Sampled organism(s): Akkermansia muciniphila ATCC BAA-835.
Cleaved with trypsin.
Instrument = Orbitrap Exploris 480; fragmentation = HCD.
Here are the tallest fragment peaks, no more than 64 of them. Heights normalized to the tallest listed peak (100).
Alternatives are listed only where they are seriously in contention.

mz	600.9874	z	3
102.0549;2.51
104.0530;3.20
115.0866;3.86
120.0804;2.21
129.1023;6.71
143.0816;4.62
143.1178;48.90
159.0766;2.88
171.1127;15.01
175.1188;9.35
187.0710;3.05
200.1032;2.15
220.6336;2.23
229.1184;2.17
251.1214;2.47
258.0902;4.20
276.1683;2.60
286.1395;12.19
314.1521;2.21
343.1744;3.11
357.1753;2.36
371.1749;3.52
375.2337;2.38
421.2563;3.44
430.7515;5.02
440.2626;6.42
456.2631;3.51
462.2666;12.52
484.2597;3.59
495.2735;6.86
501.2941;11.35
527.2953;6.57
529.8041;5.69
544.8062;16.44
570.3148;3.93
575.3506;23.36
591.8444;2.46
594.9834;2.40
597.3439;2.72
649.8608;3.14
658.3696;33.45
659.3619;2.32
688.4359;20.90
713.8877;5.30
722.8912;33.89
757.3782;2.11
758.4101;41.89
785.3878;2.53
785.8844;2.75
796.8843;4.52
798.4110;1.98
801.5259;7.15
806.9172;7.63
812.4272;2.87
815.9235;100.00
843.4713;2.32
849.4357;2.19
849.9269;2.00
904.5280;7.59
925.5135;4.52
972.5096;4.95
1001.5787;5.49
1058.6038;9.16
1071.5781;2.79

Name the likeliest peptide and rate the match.
GLDAENLVESTREVLR
Probability: 99%

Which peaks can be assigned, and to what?
102.0549 [immonium E]; 143.1178 [a2]; 159.0766 [int(DA-CO)]; 171.1127 [b2]; 175.1188 [y1]; 187.0710 [int(DA)]; 229.1184 [int(LD)]; 286.1395 [b3]; 357.1753 [b4]; 430.7515 [y7(2+)]; 495.2735 [y8(2+)]; 544.8062 [y9(2+)]; 594.9834 [parent-H2O(3+)]; 649.8608 [y11-NH3(2+)]; 658.3696 [y11(2+)]; 713.8877 [y12-H2O(2+)]; 722.8912 [y12(2+)]; 757.3782 [b14(2+)]; 758.4101 [y13(2+)]; 806.9172 [y14-H2O(2+)]; 815.9235 [y14(2+)]; 843.4713 [y7-NH3]; 972.5096 [y8-NH3]; 1071.5781 [y9-NH3]
Likely co-fragmented peptide: AAGPCLLLSVTR, charge 2, m/z 600.84; its peaks: 143.0816 [b2]; 200.1032 [b3]; 276.1683 [y2]; 375.2337 [y3]; 462.2666 [y4]; 575.3506 [y5]; 688.4359 [y6]; 904.5280 [y8]; 925.5135 [b10]; 1001.5787 [y9]; 1058.6038 [y10]